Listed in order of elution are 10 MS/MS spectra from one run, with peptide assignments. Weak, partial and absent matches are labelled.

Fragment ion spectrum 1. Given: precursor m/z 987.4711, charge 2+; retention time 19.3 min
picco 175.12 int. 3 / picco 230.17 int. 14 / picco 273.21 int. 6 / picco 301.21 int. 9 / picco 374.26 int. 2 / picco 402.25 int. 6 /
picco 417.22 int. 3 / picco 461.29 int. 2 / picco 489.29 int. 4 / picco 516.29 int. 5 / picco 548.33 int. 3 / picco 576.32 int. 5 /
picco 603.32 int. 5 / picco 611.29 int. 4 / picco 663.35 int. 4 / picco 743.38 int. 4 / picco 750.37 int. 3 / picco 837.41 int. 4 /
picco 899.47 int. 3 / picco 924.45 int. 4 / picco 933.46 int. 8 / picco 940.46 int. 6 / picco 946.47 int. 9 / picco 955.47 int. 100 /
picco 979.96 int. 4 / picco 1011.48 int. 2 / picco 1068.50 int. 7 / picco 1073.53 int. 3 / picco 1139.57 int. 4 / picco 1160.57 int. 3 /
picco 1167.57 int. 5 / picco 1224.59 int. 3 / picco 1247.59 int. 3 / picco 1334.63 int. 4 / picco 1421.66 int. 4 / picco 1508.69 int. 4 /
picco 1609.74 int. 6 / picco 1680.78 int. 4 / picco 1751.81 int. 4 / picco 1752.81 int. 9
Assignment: (+229.16)-ATSSSSSSSGVGM(+15.99)SVGQGR, very strong, 99%
Mass error: -2.3 ppm; Share of listed intensity explained: 81%
Explained peaks:
ion	m/z
y1	175.12
y4	417.22
y5	516.29
y6	603.32
b1	301.21
b2	402.25
b3	489.29
b4	576.32
b5	663.35
b7	837.41
b8	924.45
b9	1011.48
b10	1068.50
b11	1167.57
b12	1224.59
y8-CH4SO	743.38
y10-CH4SO	899.47
y12-CH4SO	1073.53
y14-CH4SO	1247.59
y15-CH4SO	1334.63
y16-CH4SO	1421.66
y17-CH4SO	1508.69
y18-CH4SO	1609.74
a1	273.21
a2	374.26
a3	461.29
a4	548.33
a11	1139.57
parent-CH4SO(2+)	955.47
tag ion	230.17

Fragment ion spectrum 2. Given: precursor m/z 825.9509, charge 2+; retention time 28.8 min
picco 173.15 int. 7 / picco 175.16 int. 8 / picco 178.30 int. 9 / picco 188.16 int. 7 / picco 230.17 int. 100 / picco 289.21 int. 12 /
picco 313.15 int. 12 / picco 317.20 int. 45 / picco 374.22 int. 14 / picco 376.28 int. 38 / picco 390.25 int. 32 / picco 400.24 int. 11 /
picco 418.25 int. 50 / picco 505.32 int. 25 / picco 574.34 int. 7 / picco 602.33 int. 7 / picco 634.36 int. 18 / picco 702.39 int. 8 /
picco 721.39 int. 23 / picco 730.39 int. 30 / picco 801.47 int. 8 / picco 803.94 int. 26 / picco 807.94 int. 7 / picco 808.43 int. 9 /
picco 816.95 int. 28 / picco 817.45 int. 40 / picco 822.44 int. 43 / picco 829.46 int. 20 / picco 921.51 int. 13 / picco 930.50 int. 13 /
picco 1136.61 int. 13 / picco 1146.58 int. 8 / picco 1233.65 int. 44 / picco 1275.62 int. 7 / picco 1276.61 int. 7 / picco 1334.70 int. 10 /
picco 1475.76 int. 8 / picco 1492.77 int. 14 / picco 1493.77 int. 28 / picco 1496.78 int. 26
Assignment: (+229.16)-STPSQVTSEEK(+229.16), very strong, 99%
Mass error: -0.3 ppm; Share of listed intensity explained: 80%
Explained peaks:
ion	m/z
y1	376.28
y2	505.32
y3	634.36
y4	721.39
y5	822.44
y6	921.51
y8	1136.61
y9	1233.65
y10	1334.70
b1	317.20
b2	418.25
b4	602.33
b5	730.39
b6	829.46
b7	930.50
b9	1146.58
b10	1275.62
b2-H2O	400.24
a1	289.21
a2	390.25
a4	574.34
a5	702.39
a6	801.47
parent-H2O(2+)	816.95
internal PSQ	313.15
tag ion	230.17
parent-H2O(2+) 13C	817.45

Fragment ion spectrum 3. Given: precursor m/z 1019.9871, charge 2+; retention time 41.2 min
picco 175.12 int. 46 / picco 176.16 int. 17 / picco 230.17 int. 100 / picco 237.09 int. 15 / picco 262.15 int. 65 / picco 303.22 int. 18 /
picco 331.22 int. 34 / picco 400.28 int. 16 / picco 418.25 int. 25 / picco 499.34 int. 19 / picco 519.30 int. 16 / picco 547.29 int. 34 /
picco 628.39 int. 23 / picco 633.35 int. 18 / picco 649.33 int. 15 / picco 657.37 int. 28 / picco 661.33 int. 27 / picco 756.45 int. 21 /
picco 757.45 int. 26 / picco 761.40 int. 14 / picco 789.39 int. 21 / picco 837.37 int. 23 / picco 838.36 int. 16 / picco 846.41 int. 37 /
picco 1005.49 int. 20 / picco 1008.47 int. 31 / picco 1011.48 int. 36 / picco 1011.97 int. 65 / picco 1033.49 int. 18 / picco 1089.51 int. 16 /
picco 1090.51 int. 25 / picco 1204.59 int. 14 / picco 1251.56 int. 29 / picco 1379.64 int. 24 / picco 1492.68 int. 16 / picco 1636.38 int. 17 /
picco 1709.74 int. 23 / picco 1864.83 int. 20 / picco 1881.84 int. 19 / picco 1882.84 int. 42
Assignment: (+229.16)-TSENQGWGLGTNSSESR, very strong, 99%
Mass error: +2.1 ppm; Share of listed intensity explained: 50%
Explained peaks:
ion	m/z
y1	175.12
y2	262.15
y8	837.37
y14	1492.68
b1	331.22
b2	418.25
b3	547.29
b4	661.33
b5	789.39
b6	846.41
b8	1089.51
b16	1864.83
a1	303.22
a3	519.30
a5	761.40
parent-NH3(2+)	1011.48
tag ion	230.17

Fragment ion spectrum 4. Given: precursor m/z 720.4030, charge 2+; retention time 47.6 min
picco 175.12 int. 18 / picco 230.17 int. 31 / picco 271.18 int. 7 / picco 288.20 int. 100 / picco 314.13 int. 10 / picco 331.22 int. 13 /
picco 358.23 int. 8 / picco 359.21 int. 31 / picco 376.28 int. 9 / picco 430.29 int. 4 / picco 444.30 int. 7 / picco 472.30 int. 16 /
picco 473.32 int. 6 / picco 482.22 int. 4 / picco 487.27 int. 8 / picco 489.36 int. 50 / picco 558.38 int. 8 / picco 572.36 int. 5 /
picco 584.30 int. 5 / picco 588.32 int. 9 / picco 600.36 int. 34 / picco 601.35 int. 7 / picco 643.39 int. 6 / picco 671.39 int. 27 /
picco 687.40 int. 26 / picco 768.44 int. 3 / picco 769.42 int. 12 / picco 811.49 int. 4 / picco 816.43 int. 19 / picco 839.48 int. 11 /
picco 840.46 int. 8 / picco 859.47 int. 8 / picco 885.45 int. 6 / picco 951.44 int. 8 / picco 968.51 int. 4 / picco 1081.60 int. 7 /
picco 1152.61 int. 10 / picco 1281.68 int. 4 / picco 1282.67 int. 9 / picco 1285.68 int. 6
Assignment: (+229.16)-EIQAPAPTDIR, very strong, 99%
Mass error: -4.7 ppm; Share of listed intensity explained: 66%
Explained peaks:
ion	m/z
y1	175.12
y2	288.20
y7	769.42
y8	840.46
y9	968.51
y10	1081.60
b1	359.21
b2	472.30
b3	600.36
b4	671.39
b5	768.44
b6	839.48
b9	1152.61
y2-NH3	271.18
y5-NH3	584.30
a1	331.22
a2	444.30
a3	572.36
a4	643.39
a6	811.49
internal PTD	314.13
internal PAPTD	482.22
tag ion	230.17

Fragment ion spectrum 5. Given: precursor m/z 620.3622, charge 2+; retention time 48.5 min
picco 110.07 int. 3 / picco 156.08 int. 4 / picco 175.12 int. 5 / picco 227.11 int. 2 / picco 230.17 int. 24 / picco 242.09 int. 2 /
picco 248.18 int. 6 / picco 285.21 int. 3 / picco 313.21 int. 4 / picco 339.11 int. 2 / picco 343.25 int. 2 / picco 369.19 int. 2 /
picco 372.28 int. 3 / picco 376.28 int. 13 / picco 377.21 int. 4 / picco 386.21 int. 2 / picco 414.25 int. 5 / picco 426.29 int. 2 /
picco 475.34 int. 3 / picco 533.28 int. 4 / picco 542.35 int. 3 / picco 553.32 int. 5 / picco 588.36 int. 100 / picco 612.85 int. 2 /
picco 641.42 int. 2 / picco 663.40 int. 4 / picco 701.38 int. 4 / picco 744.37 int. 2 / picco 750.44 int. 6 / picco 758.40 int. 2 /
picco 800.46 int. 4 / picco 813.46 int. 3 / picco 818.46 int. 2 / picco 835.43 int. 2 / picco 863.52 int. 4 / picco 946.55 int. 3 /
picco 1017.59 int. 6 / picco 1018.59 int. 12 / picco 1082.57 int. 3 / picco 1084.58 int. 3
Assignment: (+229.16)-M(+15.99)LSGMVK(+229.16), strong, 90%
Mass error: -2.7 ppm; Share of listed intensity explained: 63%
Explained peaks:
ion	m/z
y1	376.28
y2	475.34
y4	663.40
y5	750.44
y6	863.52
b1	377.21
b2-CH4SO	426.29
b5-CH4SO	701.38
b6-CH4SO	800.46
parent-CH4SO(2+)	588.36
tag ion	230.17

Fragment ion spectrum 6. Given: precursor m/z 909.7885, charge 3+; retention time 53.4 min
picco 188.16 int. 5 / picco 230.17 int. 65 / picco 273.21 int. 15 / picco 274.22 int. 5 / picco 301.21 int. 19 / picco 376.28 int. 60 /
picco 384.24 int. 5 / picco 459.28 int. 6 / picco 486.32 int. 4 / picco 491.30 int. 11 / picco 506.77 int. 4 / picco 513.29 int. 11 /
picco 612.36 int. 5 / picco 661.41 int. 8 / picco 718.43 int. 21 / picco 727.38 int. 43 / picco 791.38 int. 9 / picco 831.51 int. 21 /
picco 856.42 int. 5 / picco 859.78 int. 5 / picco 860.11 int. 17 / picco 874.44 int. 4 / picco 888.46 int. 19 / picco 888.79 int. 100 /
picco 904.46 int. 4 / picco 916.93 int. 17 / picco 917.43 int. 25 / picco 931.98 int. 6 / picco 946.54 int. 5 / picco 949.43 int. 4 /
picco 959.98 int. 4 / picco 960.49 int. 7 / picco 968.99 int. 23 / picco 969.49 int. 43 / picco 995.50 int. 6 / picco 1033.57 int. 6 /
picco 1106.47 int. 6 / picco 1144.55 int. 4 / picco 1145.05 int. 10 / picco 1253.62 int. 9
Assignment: (+229.16)-AM(+15.99)EVDERPTEQYSDIGGLDK(+229.16), very strong, 99%
Mass error: -1.4 ppm; Share of listed intensity explained: 62%
Explained peaks:
ion	m/z
y1	376.28
y2	491.30
y4	661.41
y5	718.43
y6	831.51
y7	946.54
y8	1033.57
y15(2+)	968.99
b1	301.21
b5	791.38
y15-H2O(2+)	959.98
y15-NH3(2+)	960.49
b2-CH4SO	384.24
b3-CH4SO	513.29
b4-CH4SO	612.36
b5-CH4SO	727.38
b6-CH4SO	856.42
a1	273.21
parent-CH4SO(3+)	888.46
tag ion	230.17
y15(2+) 13C	969.49

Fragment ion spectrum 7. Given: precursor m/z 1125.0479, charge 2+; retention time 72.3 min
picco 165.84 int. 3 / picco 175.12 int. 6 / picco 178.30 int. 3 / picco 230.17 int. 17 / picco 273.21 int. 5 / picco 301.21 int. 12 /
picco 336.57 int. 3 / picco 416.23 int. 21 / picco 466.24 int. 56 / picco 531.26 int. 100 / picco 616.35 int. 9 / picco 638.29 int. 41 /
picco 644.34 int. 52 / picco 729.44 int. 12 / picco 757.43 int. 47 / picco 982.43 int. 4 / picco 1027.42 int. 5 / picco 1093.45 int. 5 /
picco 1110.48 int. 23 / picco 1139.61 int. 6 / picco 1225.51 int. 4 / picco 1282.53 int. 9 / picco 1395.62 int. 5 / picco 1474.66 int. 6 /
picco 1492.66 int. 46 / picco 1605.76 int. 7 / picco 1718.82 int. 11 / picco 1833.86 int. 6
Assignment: (+229.16)-ADDLLPLGDQTQDGDFGSR, very strong, 99%
Mass error: +0.1 ppm; Share of listed intensity explained: 97%
Explained peaks:
ion	m/z
y1	175.12
y4	466.24
y6	638.29
y9	982.43
y10	1110.48
y11	1225.51
y12	1282.53
y13	1395.62
y14	1492.66
y15	1605.76
y16	1718.82
y17	1833.86
b1	301.21
b2	416.23
b3	531.26
b4	644.34
b5	757.43
b9	1139.61
y10-NH3	1093.45
y14-H2O	1474.66
a1	273.21
a4	616.35
a5	729.44
tag ion	230.17

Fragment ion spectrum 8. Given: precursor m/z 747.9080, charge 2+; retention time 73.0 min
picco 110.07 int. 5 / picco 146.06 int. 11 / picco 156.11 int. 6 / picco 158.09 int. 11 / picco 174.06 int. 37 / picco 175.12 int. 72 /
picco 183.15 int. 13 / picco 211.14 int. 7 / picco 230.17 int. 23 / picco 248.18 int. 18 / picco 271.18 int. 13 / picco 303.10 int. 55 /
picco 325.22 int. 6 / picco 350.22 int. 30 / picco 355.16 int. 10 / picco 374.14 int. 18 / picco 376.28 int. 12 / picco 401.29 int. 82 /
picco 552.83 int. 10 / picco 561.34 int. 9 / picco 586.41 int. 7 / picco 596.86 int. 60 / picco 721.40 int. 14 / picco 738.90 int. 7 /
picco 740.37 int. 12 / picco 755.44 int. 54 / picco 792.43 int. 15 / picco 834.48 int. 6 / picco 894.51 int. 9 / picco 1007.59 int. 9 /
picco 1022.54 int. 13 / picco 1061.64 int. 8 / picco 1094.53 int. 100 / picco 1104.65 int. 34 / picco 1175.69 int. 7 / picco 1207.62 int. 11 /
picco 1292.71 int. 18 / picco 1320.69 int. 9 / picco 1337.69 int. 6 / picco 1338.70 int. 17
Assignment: (+42.01)-MEAPLRPAADILR, very strong, 99%
Mass error: -0.7 ppm; Share of listed intensity explained: 78%
Explained peaks:
ion	m/z
y1	175.12
y3	401.29
y7	755.44
y10(2+)	561.34
y11(2+)	596.86
b1	174.06
b2	303.10
b3	374.14
b6	740.37
b10	1094.53
b11	1207.62
b12	1320.69
y1-NH3	158.09
y2-NH3	271.18
y8-NH3	894.51
y9-NH3	1007.59
y10-NH3	1104.65
y10-NH3(2+)	552.83
y11-NH3	1175.69
a1	146.06
a12	1292.71
parent-H2O(2+)	738.90
internal PL-CO	183.15
internal PL	211.14
internal PAAD	355.16

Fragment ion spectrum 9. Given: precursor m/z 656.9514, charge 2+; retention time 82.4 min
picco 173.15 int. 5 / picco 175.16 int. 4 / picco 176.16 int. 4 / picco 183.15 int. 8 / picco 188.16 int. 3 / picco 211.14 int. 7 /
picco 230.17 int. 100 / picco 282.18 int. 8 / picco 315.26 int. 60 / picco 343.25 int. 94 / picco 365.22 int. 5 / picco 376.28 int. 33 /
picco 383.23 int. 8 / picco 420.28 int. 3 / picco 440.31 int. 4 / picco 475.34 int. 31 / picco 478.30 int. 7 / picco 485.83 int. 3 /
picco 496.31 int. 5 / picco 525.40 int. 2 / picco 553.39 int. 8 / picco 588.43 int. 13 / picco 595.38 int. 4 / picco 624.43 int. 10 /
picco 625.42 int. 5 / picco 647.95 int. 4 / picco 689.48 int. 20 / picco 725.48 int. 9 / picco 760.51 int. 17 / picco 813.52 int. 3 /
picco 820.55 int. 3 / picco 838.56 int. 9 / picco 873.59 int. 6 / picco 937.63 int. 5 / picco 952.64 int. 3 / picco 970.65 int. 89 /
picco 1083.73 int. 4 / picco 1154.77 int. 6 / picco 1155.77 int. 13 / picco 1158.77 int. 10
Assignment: (+229.16)-LPLATIVK(+229.16), very strong, 99%
Mass error: -1.0 ppm; Share of listed intensity explained: 89%
Explained peaks:
ion	m/z
y1	376.28
y2	475.34
y3	588.43
y4	689.48
y5	760.51
y6	873.59
y7	970.65
y7(2+)	485.83
b1	343.25
b2	440.31
b3	553.39
b4	624.43
b5	725.48
b6	838.56
b7	937.63
y7-H2O	952.64
b6-H2O	820.55
a1	315.26
a3	525.40
parent-H2O(2+)	647.95
internal PL-CO	183.15
internal PL	211.14
internal PLA	282.18
internal PLAT	383.23
internal PLATI	496.31
internal PLATIV	595.38
tag ion	230.17

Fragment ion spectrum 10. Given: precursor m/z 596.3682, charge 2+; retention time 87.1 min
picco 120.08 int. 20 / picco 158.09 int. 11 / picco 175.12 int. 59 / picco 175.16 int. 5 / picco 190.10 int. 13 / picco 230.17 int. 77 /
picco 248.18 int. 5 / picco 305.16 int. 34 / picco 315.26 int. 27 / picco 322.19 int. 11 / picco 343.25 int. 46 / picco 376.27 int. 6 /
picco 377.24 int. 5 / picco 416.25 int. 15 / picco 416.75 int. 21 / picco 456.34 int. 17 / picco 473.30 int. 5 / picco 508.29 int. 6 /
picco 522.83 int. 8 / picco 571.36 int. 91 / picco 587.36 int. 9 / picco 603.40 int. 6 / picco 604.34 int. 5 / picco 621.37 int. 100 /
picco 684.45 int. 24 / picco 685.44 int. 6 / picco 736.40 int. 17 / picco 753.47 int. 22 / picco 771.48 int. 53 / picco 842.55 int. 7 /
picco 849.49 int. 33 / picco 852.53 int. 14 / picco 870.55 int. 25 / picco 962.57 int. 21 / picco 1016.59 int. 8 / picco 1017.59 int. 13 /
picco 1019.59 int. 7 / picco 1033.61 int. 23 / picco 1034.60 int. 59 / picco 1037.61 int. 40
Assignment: (+229.16)-LLDLSVFR, moderate, 80%; else (+229.16)-ILDLSVFR, very weak, 15%
I/L variants: identical fragment masses.
Explained peaks (best match):
ion	m/z
y1	175.12
y2	322.19
y4	508.29
y5	621.37
y6	736.40
y7	849.49
b1	343.25
b2	456.34
b3	571.36
b4	684.45
b5	771.48
b6	870.55
y1-NH3	158.09
y2-NH3	305.16
y5-NH3	604.34
b5-H2O	753.47
b6-H2O	852.53
a1	315.26
a6	842.55
imm F	120.08
tag ion	230.17

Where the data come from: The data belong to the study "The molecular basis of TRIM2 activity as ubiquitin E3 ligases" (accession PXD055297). Species listed for the study: Homo sapiens and Mus musculus. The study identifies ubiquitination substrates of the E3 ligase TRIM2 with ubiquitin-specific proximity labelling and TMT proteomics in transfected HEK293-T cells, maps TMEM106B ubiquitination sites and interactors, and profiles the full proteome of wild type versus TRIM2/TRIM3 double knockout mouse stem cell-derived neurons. The sample: method: TMT isobaric labelling, high pH reversed-phase fractionation, nanoLC-MS/MS DDA; fraction: fraction 7. Protein cleavage by trypsin. Fragmentation used: HCD.